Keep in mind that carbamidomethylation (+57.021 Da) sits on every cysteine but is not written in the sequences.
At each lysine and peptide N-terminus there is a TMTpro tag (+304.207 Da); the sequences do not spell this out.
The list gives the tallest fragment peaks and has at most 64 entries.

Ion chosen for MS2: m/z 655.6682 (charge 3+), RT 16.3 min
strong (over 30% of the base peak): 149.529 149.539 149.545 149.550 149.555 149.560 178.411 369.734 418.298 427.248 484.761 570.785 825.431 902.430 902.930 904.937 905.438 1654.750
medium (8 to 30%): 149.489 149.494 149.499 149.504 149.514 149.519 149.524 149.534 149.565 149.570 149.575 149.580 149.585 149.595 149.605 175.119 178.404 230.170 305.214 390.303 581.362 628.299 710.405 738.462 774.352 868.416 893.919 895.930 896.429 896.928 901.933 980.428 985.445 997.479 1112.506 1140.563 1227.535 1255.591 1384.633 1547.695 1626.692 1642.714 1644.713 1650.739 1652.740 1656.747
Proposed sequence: IYEDGDDDMKR
Estimated confidence: 99%
Mods: only the fixed ones
Chemical formula: C71[13C]14H135N17[15N]4O29S
Share of listed intensity explained: 30%
Bond coverage: 8 of 10
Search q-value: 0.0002
Species: Homo sapiens
Interpreted peaks: 570.79 [y7^2], 369.73 [y3^2], 484.76 [y5^2], 418.30 [b1], 825.43 [b4], 427.25 [y4^2], 1547.70 [y10], 175.12 [y1], 774.35 [y10^2], 997.48 [b6], 1227.54 [b8], 305.21 [tag ion], 1140.56 [y7], 581.36 [b2], 710.41 [b3], 390.30 [a1], 1112.51 [b7], 628.30 [y8^2], 738.46 [y3], 1384.63 [y9], 1255.59 [y8]

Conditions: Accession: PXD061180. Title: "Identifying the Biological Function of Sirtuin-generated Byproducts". The sample was sourced from Homo sapiens. Experimental condition: strain: HCT116; material: cell lysate; extract: soluble fraction after 48-58 °C heat gradient; multiplexed treatments: water control, O-acetyl-ADP-ribose, ADP-ribose, nicotinamide, NAD, AMP (1 mM each). Proteolytic enzyme: trypsin. Measured on Orbitrap Fusion Lumos (HCD).